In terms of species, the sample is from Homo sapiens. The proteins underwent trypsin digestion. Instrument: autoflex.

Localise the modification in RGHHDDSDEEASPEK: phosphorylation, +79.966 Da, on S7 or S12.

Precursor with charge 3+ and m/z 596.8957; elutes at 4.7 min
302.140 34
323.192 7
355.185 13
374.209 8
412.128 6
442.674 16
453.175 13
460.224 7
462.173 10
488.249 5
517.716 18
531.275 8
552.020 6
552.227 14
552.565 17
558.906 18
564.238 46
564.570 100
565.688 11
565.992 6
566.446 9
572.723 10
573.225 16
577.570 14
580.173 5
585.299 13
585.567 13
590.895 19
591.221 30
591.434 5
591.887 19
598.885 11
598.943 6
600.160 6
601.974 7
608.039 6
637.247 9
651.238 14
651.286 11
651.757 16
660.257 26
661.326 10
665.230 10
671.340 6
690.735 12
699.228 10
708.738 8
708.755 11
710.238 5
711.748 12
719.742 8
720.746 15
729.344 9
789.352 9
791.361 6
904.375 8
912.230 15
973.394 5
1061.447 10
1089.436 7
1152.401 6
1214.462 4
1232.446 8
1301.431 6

S7 carries the modification: RGHHDDS(ph)DEEASPEK. y5 at 531.275, b11^2+ at 665.230 and y7 at 789.352 can be explained by S7 but not by S12.

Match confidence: highly likely
Peak assignments:
* 531.28 = y5
* 789.35 = y7
* 904.38 = y8
* 1301.43 = y11
* 719.74 = y12^2+
* 488.25 = b4
* 302.14 = b5^2+
* 665.23 = b11^2+
* 708.74 = b12^2+
* 973.39 = y9-98
* 323.19 = a3
* 564.24 = parent-98^3+
* 590.90 = parent-18^3+
* 591.22 = parent-17^3+